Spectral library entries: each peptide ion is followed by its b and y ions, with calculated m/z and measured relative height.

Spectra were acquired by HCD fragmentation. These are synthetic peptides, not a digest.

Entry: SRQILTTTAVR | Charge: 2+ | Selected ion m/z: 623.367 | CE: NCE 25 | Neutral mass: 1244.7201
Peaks
* 175.119 (100) (y1)
* 244.140 (51) (b2)
* 274.187 (5) (y2)
* 372.199 (11) (b3)
* 446.272 (8) (y4)
* 486.777 (7) (b9^2+)
* 547.320 (17) (y5)
* 598.367 (9) (b5)
* 648.367 (38) (y6)
* 699.415 (9) (b6)
* 761.452 (37) (y7)
* 800.462 (9) (b7)
* 874.536 (21) (y8)
* 901.510 (7) (b8)
* 972.547 (25) (b9)
* 1002.594 (64) (y9)
* 1071.616 (66) (b10)
END

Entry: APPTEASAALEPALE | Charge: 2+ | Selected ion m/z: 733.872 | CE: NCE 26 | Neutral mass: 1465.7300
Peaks
* 148.060 (15) (y1)
* 169.097 (22) (b2)
* 261.145 (38) (y2)
* 332.182 (3) (y3)
* 367.198 (1) (b4)
* 429.234 (100) (y4)
* 496.240 (10) (b5)
* 558.277 (10) (y5)
* 567.277 (8) (b6)
* 654.309 (7) (b7)
* 671.361 (2) (y6)
* 725.346 (17) (b8)
* 742.398 (1) (y7)
* 796.384 (20) (b9)
* 813.435 (1) (y8)
* 909.468 (24) (b10)
* 971.504 (2) (y10)
* 1038.510 (73) (b11)
* 1135.563 (2) (b12)
* 1206.600 (28) (b13)
* 1319.684 (3) (b14)
END

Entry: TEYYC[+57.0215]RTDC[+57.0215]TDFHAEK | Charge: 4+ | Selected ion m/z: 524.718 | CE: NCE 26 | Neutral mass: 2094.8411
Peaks
* 147.113 (9) (y1)
* 231.098 (39) (b2)
* 242.629 (2) (y4^2+)
* 276.155 (1) (y2)
* 316.164 (15) (y5^2+)
* 347.193 (6) (y3)
* 394.161 (5) (b3)
* 424.201 (2) (y7^2+)
* 460.538 (1) (y11^3+)
* 484.251 (5) (y4)
* 504.216 (8) (y8^2+)
* 513.882 (12) (y12^3+)
* 568.236 (25) (y13^3+)
* 622.591 (100) (y14^3+)
* 631.320 (7) (y5)
* 665.605 (4) (y15^3+)
* 690.304 (6) (y11^2+)
* 746.347 (6) (y6)
* 770.319 (44) (y12^2+)
* 847.394 (6) (y7)
* 851.851 (28) (y13^2+)
* 1007.425 (2) (y8)
END

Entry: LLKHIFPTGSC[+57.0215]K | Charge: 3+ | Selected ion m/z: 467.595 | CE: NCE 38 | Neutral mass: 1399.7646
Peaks
* 147.113 (29) (y1)
* 227.175 (14) (b2)
* 246.668 (6) (b4^2+)
* 276.626 (1) (y5^2+)
* 303.210 (4) (b5^2+)
* 307.143 (89) (y2)
* 325.152 (57) (y6^2+)
* 355.270 (10) (b3)
* 376.745 (1) (b6^2+)
* 394.175 (41) (y3)
* 398.687 (1) (y7^2+)
* 425.271 (1) (b7^2+)
* 451.197 (86) (y4)
* 492.329 (40) (b4)
* 523.758 (8) (y9^2+)
* 552.245 (97) (y5)
* 587.805 (1) (y10^2+)
* 605.413 (26) (b5)
* 644.348 (1) (y11^2+)
* 649.297 (100) (y6)
* 752.482 (4) (b6)
* 796.366 (20) (y7)
* 909.450 (6) (y8)
* 1046.509 (2) (y9)
END

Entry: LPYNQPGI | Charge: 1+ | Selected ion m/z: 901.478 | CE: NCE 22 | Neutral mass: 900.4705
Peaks
* 211.144 (1) (b2)
* 286.176 (11) (y3)
* 374.207 (1) (b3)
* 414.235 (5) (y4)
* 488.250 (7) (b4)
* 528.278 (4) (y5)
* 616.309 (100) (b5)
* 691.341 (2) (y6)
* 713.362 (3) (b6)
* 770.383 (5) (b7)
* 788.394 (10) (y7)
END

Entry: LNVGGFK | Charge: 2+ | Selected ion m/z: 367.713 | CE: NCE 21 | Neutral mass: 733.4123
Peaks
* 147.113 (9) (y1)
* 228.134 (70) (b2)
* 254.150 (3) (y5^2+)
* 294.181 (4) (y2)
* 311.171 (3) (y6^2+)
* 327.203 (8) (b3)
* 351.203 (9) (y3)
* 408.224 (62) (y4)
* 507.293 (100) (y5)
* 621.336 (77) (y6)
END

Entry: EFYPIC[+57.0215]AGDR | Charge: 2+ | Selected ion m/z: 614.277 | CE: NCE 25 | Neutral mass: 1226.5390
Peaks
* 175.119 (2) (y1)
* 277.118 (37) (b2)
* 290.146 (1) (y2)
* 346.163 (1) (y6^2+)
* 347.167 (4) (y3)
* 394.690 (75) (y7^2+)
* 418.204 (6) (y4)
* 440.182 (6) (b3)
* 476.221 (41) (y8^2+)
* 537.234 (1) (b4)
* 549.755 (1) (y9^2+)
* 578.235 (20) (y5)
* 650.318 (1) (b5)
* 691.319 (7) (y6)
* 788.372 (100) (y7)
* 810.349 (1) (b6)
* 881.386 (1) (b7)
* 951.435 (16) (y8)
* 1098.504 (1) (y9)
END

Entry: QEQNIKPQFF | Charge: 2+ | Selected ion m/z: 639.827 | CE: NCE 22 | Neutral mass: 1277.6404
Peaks
* 166.086 (67) (y1)
* 258.108 (19) (b2)
* 313.155 (37) (y2)
* 386.167 (8) (b3)
* 500.210 (6) (b4)
* 511.277 (5) (y8^2+)
* 538.266 (52) (y4)
* 557.288 (24) (b9^2+)
* 613.294 (28) (b5)
* 666.361 (100) (y5)
* 741.389 (4) (b6)
* 779.445 (15) (y6)
* 893.488 (25) (y7)
* 966.500 (11) (b8)
* 1021.547 (27) (y8)
END

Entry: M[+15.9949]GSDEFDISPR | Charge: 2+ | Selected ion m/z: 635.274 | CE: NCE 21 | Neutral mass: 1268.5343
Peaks
* 175.119 (3) (y1)
* 205.064 (35) (b2)
* 272.172 (33) (y2)
* 292.096 (14) (b3)
* 359.204 (100) (y3)
* 407.123 (16) (b4)
* 472.288 (28) (y4)
* 533.246 (3) (y9^2+)
* 536.166 (20) (b5)
* 561.757 (1) (y10^2+)
* 587.315 (38) (y5)
* 683.234 (9) (b6)
* 734.383 (44) (y6)
* 798.261 (19) (b7)
* 863.426 (20) (y7)
* 911.345 (30) (b8)
* 978.453 (34) (y8)
* 998.377 (10) (b9)
* 1065.485 (18) (y9)
* 1122.506 (9) (y10)
END

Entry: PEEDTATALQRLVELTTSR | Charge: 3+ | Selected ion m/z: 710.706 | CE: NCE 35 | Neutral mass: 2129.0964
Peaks
* 175.119 (14) (y1)
* 227.103 (57) (b2)
* 262.151 (2) (y2)
* 356.145 (19) (b3)
* 363.199 (2) (y3)
* 464.246 (4) (y4)
* 471.172 (17) (b4)
* 537.817 (2) (y9^2+)
* 572.220 (2) (b5)
* 577.330 (10) (y5)
* 601.846 (4) (y10^2+)
* 606.796 (3) (b11^2+)
* 658.388 (7) (y11^2+)
* 663.338 (3) (b12^2+)
* 693.907 (12) (y12^2+)
* 706.373 (7) (y6)
* 744.431 (25) (y13^2+)
* 779.949 (29) (y14^2+)
* 805.441 (6) (y7)
* 830.473 (47) (y15^2+)
* 887.987 (41) (y16^2+)
* 918.525 (2) (y8)
* 952.508 (100) (y17^2+)
* 1017.029 (65) (y18^2+)
END

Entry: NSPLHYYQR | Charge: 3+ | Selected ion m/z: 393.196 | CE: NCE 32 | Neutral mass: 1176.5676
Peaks
* 175.119 (24) (y1)
* 202.082 (8) (b2)
* 233.624 (1) (y3^2+)
* 299.135 (6) (b3)
* 303.178 (28) (y2)
* 315.156 (3) (y4^2+)
* 383.685 (96) (y5^2+)
* 440.227 (30) (y6^2+)
* 466.241 (57) (y3)
* 488.754 (13) (y7^2+)
* 532.270 (4) (y8^2+)
* 549.278 (1) (b5)
* 629.304 (100) (y4)
* 766.363 (37) (y5)
* 879.447 (11) (y6)
END